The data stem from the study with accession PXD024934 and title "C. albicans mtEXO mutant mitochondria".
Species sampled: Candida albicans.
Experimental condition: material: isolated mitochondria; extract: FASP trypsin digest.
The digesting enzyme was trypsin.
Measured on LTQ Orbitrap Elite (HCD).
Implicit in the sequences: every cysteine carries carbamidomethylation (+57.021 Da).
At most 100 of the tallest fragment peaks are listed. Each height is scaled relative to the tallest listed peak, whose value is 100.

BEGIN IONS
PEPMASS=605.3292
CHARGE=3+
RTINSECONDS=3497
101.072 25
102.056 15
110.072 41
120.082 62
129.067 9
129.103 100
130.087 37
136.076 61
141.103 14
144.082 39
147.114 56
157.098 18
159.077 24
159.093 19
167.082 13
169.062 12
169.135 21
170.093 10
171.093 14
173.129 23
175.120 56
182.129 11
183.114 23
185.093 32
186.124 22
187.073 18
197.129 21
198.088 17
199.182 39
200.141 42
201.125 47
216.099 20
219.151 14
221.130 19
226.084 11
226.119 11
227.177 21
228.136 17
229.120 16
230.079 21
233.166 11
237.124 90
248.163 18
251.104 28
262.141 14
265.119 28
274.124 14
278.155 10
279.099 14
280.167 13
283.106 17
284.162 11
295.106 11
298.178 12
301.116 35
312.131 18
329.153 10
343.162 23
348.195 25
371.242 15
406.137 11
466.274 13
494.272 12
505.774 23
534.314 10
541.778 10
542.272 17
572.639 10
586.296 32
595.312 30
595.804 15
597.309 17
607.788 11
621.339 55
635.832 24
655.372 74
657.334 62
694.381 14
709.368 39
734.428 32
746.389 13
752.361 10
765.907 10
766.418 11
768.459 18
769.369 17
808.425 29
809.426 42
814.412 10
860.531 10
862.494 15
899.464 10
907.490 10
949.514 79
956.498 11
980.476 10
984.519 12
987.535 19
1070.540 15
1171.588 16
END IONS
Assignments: 175.120 is y1, 657.334 is y5, 956.498 is y9, 1070.540 is y10, 1171.588 is y11, 586.296 is y11^2+, 635.832 is y12^2+, 709.368 is y13^2+, 765.907 is y14^2+, 809.426 is y15^2+, 197.129 is b2, 284.162 is b3, 542.272 is y4-18, 169.135 is a2, 907.490 is precursor^2+, 101.072 is immonium Q, 102.056 is immonium E, 120.082 is immonium F
Match: VPSIFVTNGGGKPEQQR
Confidence: confident, 99%
Chemical formula: C79H128N24O25
Calculated mass: 1812.9482 Da
Precursor error: +9.7 ppm
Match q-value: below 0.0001